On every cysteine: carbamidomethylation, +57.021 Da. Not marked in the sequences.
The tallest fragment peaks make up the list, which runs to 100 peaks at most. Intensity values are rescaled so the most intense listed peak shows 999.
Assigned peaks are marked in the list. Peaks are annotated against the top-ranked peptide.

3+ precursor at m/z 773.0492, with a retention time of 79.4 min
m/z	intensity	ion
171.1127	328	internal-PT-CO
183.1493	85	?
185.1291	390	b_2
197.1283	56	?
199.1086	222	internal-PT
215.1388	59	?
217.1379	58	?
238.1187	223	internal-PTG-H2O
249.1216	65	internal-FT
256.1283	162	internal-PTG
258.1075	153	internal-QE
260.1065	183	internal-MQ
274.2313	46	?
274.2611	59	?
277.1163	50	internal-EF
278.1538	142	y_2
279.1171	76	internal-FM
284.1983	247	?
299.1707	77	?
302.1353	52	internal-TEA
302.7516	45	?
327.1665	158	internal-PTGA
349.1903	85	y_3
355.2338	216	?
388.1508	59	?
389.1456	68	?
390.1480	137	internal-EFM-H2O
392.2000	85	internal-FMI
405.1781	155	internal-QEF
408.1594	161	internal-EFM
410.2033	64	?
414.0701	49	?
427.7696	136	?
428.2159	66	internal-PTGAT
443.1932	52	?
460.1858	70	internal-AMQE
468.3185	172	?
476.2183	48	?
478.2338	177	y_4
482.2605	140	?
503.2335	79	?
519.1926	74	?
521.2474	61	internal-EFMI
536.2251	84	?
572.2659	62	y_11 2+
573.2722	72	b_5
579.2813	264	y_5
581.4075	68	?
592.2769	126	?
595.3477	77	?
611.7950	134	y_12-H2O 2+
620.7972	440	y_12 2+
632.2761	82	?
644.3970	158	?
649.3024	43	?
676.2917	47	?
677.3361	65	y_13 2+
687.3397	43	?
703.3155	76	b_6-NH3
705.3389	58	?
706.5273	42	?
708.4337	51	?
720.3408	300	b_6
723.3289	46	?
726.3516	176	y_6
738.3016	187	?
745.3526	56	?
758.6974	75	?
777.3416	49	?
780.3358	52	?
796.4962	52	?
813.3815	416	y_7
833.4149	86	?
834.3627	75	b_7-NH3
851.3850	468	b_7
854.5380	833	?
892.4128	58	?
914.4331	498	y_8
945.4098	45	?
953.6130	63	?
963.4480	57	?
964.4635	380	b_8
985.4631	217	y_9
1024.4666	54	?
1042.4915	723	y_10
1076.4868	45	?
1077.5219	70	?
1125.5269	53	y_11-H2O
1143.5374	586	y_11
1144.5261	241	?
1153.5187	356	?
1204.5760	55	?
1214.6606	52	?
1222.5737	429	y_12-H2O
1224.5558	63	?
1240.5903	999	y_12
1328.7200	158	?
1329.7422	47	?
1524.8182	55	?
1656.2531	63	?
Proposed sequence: LAMQEFMILPTGATSFTEAMK
Reliability: 0.99
Mods: none | Theoretical neutral mass: 2316.1204 Da | Precursor mass error: +2.3 ppm | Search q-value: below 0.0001 | Protein: Enolase (Eno, P15007) | Protein positions: 230-250 | Measured neutral mass: 2316.126 Da

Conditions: Sample source (organism): Drosophila melanogaster. Recorded for this sample: material: flight muscle. Protease used: trypsin. Spectra from Q Exactive HF, fragmentation method HCD.